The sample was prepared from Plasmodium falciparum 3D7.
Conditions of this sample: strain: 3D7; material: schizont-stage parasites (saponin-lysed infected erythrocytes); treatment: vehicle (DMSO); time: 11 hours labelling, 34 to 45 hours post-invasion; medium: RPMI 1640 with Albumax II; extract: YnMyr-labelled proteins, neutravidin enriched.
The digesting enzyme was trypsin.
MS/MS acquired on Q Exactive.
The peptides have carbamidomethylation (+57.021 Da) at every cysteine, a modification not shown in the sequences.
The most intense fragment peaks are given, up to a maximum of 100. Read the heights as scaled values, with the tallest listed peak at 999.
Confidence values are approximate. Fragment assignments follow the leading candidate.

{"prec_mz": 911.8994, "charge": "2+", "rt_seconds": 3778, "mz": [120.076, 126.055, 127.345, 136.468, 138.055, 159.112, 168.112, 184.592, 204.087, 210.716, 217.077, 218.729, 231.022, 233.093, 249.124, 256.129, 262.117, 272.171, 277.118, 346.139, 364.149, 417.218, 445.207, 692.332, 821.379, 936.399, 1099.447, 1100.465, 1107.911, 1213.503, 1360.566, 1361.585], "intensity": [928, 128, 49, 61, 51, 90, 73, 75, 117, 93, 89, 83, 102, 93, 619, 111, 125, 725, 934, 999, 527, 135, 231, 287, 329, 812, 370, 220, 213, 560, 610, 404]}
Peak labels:
mz,ion
272.171,y2+
692.332,y5+
821.379,y6+
936.399,y7+
1213.503,y9+
1360.566,y10+
277.118,b2+
364.149,b3+
346.139,b3-H2O+
445.207,b4-H2O+
249.124,a2+
262.117,internal FN
ID: FESVFNYDEYEQPR
Reliability: high, 99%
Calculated mass: 1821.7846 Da | Precursor error: -0.2 ppm | Share of listed intensity explained: 66% | Bond coverage: 8 of 13 | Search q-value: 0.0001 | Organism: Plasmodium falciparum | Order taken from the database: F1-E2, N6-Y7, Y10-Q12, P13-R14